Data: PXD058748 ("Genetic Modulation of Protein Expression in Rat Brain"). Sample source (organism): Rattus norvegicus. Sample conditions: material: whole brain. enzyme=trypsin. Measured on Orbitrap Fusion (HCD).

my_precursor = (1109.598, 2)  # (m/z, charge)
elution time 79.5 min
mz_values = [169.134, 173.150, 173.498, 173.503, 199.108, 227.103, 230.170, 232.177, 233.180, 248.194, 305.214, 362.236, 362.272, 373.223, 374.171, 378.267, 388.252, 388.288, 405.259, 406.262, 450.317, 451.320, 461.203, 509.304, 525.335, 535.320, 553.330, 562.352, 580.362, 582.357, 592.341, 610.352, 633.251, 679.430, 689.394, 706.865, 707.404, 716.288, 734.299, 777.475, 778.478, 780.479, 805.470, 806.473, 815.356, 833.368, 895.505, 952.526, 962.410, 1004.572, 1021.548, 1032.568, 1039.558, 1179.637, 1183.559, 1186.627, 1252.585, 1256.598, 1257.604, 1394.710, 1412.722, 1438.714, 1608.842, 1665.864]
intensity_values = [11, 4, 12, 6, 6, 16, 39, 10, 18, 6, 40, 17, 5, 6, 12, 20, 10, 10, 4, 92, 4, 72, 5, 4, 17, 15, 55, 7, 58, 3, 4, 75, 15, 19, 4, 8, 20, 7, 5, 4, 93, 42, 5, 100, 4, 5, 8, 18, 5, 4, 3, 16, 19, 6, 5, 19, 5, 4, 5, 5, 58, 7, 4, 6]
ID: (tmtpro)-TFGPVPEFSGDTVEK(tmtpro)
Estimated probability: 99%
Bonds covered: 13 of 14
From protein: Lambda-crystallin homolog (Cryl1, Q811X6)
Organism: Rattus norvegicus
Measured neutral mass: 2217.181 Da
Residues the ladder does not order: P6-E7
Ion assignments: PE-28 internal at 199.108, PE internal at 227.103, whole tag at 305.214, PEF internal at 374.171, a(1) at 378.267, b(1) at 406.262, y(1) at 451.320, PEFS internal at 461.203, a(2) at 525.335, b(2)-18 at 535.320, b(2) at 553.330, y(2)-18 at 562.352, y(2) at 580.362, a(3) at 582.357, b(3)-18 at 592.341, b(3) at 610.352, PEFSGD internal at 633.251, y(3) at 679.430, b(4)-18 at 689.394, y(10)(2+) at 706.865, b(4) at 707.404, a(5) at 778.478, y(4) at 780.479, b(5) at 806.473, y(5) at 895.505, y(6) at 952.526, a(7) at 1004.572, y(7)-18 at 1021.548, b(7) at 1032.568, y(7) at 1039.558, b(8) at 1179.637, y(8) at 1186.627, y(10)-18 at 1394.710, y(10) at 1412.722, b(11) at 1438.714, y(12) at 1608.842, y(13) at 1665.864